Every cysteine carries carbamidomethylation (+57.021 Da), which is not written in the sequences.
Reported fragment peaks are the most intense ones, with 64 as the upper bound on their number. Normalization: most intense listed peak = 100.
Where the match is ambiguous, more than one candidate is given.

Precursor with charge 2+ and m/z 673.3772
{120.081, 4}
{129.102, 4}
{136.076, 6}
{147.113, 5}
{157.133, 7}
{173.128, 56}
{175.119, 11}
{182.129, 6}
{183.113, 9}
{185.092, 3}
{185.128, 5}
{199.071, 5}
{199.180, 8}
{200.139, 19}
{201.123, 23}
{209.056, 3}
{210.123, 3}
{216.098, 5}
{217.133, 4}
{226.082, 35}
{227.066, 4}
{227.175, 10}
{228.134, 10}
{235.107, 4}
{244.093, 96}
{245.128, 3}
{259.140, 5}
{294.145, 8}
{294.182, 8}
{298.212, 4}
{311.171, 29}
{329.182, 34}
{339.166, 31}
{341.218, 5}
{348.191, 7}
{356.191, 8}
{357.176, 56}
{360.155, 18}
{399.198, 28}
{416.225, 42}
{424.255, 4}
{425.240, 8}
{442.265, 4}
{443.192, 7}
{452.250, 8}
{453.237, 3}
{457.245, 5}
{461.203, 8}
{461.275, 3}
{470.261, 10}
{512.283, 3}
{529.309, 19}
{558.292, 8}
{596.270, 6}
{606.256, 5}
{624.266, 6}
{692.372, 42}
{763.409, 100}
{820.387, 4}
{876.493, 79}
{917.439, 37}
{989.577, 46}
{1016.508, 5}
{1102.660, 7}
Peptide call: ENILIAYLPSGR
Confidence: 99%
Mods: none | Elemental formula: C61H100N16O18 | Calculated monoisotopic mass: 1344.7402 Da | Precursor mass error: -0.2 ppm | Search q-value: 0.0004
Marked peaks: imm. Y (136.076), internal-IA-CO (157.133), y1 (175.119), internal-PS (185.092), internal-IA (185.128), internal-IL-CO (199.180), internal-NI-CO (200.139), a2 (216.098), b2-H2O (226.082), b2-NH3 (227.066), internal-IL (227.175), internal-NI (228.134), internal-AY (235.107), b2 (244.093), internal-LIA (298.212), a3 (329.182), b3-H2O (339.166), internal-NIL (341.218), internal-IAY (348.191), b3 (357.176), y4-NH3 (399.198), y4 (416.225), a4 (442.265), b4-H2O (452.250), b4-NH3 (453.237), internal-LIAY (461.275), b4 (470.261), y5-NH3 (512.283), y5 (529.309), y6 (692.372), y7 (763.409), y8 (876.493), y9 (989.577), y10 (1102.660)

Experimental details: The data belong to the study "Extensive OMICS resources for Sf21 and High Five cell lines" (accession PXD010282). Species in the dataset: Spodoptera frugiperda and Trichoplusia ni. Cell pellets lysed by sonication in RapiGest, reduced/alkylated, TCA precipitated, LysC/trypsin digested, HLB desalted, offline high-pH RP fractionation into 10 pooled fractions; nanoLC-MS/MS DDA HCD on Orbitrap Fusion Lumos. Digestion was done with trypsin. Processing: isotope clusters collapsed and converted to charge 1; other peaks left as measured.